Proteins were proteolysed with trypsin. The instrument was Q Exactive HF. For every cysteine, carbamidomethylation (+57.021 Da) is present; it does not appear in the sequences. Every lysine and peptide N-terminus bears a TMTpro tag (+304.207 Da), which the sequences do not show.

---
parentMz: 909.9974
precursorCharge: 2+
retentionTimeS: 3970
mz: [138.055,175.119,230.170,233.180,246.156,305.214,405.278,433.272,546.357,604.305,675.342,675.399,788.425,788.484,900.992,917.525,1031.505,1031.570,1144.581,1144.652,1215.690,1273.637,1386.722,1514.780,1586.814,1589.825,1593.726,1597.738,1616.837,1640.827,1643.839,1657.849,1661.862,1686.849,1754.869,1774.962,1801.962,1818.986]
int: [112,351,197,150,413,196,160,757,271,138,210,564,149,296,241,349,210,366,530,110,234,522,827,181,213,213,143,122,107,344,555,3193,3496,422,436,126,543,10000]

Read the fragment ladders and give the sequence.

Precursor m/z = 909.9974, charge = 2+, neutral mass = 1817.980 Da.

We read the y series from the C-terminus, starting from water plus a proton (19.018):
y1 175.119: +156.101 = R
y2 246.156: +71.037 = A
y ion 604.305: +358.149 = a gap (residues unknown)
y ion 675.342: +71.037 = A
y ion 788.425: +113.083 = L/I
y ion 1031.505: +243.080 = a gap, perhaps D + Q, or E + N
y ion 1273.637: +242.132 = a gap, perhaps E + L/I
y ion 1386.722: +113.085 = L/I
The whole peptide (MH+) lies 432.27 above the last y ion, matching Q with the terminal +304.21

b series from the N-terminal end, starting value H+ (1.007):
b1 433.272: +432.265 = Q with the terminal +304.21
b2 546.357: +113.085 = L/I
b3 675.399: +129.042 = E
b4 788.484: +113.085 = L/I
b5 917.525: +129.041 = E
b6 1031.570: +114.045 = N
b7 1144.652: +113.082 = L/I
b8 1215.690: +71.038 = A

Partial sequence: QLELENLA[358.149]AR. I and L are not distinguished.

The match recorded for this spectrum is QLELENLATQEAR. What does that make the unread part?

Gap 358.149 -> TQE (358.149)
Total: 1817.981 Da calculated, 1817.980 Da from the precursor.

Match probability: 99%
Fragment annotation: [(175.119, "y1"), (246.156, "y2"), (305.214, "tag ion"), (405.278, "a1"), (433.272, "b1"), (546.357, "b2"), (604.305, "y5"), (675.342, "y6"), (675.399, "b3"), (788.425, "y7"), (788.484, "b4"), (900.992, "prec-H2O(2+)"), (917.525, "b5"), (1031.505, "y9"), (1031.570, "b6"), (1144.652, "b7"), (1215.690, "b8"), (1273.637, "y11"), (1386.722, "y12"), (1818.986, "prec")]